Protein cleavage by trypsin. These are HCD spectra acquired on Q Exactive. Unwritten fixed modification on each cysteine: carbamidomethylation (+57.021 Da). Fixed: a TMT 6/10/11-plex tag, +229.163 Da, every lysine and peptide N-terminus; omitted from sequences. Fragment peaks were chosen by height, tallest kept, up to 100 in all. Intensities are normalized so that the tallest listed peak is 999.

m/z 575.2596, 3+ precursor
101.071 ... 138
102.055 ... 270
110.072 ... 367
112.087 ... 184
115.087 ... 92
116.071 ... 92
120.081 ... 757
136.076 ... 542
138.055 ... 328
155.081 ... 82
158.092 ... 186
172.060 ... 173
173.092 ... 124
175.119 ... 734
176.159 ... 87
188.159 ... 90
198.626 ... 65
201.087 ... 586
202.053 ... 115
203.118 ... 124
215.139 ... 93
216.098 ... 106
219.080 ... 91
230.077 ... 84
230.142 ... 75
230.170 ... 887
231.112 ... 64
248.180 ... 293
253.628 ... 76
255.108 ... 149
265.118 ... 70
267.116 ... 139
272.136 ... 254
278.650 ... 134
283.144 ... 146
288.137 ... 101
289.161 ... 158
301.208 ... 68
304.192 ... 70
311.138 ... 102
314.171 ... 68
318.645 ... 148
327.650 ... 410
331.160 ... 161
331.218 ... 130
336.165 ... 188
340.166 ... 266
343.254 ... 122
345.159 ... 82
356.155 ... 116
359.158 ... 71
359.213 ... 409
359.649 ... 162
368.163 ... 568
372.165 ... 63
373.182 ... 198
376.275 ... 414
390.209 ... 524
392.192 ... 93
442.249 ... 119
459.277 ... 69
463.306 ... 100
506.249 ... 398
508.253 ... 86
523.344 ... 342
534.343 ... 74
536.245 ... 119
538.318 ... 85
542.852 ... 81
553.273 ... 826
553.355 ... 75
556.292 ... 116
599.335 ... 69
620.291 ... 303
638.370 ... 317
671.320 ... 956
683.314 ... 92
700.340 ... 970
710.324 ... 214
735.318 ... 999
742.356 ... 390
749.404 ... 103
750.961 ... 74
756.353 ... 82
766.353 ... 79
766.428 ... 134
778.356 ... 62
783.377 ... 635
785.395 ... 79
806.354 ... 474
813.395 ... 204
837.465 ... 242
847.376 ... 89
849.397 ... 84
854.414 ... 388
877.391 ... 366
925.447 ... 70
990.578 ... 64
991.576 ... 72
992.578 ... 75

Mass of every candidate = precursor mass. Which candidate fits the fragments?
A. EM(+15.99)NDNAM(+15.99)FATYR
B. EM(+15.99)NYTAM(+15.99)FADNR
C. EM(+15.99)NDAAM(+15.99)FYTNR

EM(+15.99)NDAAM(+15.99)FYTNR (C). Matched ions (b and y): 5 for A, 5 for B and 12 for C.

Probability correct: 99%
Fragment matches: 735.318 is b4 | 700.340 is y5 | 671.320 is b4-CH4SO | 230.170 is tag ion | 553.273 is y4 | 120.081 is Imm-F | 175.119 is y1 | 783.377 is y6-CH4SO | 136.076 is Imm-Y | 390.209 is y3 | 806.354 is b5 | 359.213 is b1 | 506.249 is b2 | 742.356 is b5-CH4SO | 854.414 is y7-CH4SO | 877.391 is b6 | 620.291 is b3 | 102.055 is Imm-E | 272.136 is y2-NH3 | 813.395 is b6-CH4SO | 373.182 is y3-NH3 | 158.092 is y1-NH3 | 112.087 is Imm-R-NH3 | 289.161 is y2 | 331.218 is a1 | 442.249 is b2-CH4SO | 536.245 is y4-NH3 | 556.292 is b3-CH4SO | 683.314 is y5-NH3 | 847.376 is y6 | 849.397 is a6 | 925.447 is y8-CH4SO | 778.356 is a5